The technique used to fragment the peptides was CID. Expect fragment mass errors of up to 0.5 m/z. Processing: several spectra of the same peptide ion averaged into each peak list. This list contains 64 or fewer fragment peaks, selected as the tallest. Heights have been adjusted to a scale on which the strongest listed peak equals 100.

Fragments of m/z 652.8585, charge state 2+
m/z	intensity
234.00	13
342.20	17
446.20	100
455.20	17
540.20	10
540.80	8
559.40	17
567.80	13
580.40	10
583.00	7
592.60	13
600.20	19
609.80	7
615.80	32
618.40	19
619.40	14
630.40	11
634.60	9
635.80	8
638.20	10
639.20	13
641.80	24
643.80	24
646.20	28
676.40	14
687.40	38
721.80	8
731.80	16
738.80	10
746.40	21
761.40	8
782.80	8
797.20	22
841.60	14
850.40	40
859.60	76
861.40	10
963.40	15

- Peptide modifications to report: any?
  Nope.

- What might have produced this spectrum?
  DLLLYGALPDSK - 0.99

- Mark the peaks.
  234.00: y2+
342.20: b3+
446.20: y4+
455.20: b4+
559.40: y5+
600.20: b5-H2O+
618.40: b5+
630.40: y6+
643.80: precursor-H2O++
687.40: y7+
746.40: b7+
841.60: b8-H2O+
850.40: y8+
859.60: b8+
963.40: y9+

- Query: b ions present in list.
  b3, b4, b5, b7 and b8.

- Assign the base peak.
  The peak at m/z 446.20 is y4+: the last 4 residues (PDSK), charge 1+.

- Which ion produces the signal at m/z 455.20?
  The ion b4+ accounts for m/z 455.20: the first 4 residues (DLLL), charge 1+.

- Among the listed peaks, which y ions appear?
  y2, y4, y5, y6, y7, y8 and y9.